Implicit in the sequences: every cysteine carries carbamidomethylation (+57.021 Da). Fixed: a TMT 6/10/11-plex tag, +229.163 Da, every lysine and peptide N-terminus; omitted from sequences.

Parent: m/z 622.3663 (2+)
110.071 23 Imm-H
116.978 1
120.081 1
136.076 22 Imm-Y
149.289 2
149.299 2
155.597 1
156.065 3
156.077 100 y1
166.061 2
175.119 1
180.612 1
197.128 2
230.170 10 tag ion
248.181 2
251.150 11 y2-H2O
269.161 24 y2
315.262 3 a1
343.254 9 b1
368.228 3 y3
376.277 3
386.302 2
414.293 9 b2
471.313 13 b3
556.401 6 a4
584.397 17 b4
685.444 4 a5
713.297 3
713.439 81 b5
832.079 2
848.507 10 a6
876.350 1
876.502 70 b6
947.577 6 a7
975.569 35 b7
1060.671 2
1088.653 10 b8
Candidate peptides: {"LAGLEYVLH": "almost certain"}
Elemental formula: C56[13C]4H95N12[15N]O15; Mass error: +0.4 ppm; Matched intensity: 93%; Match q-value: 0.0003; Precursor neutral mass: 1242.718 Da; Stretches of unproven order: none

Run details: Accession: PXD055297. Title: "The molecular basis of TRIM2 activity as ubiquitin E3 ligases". Species in the dataset: Homo sapiens and Mus musculus. The peptides come from proteins digested with trypsin. Fragmentation was carried out by HCD.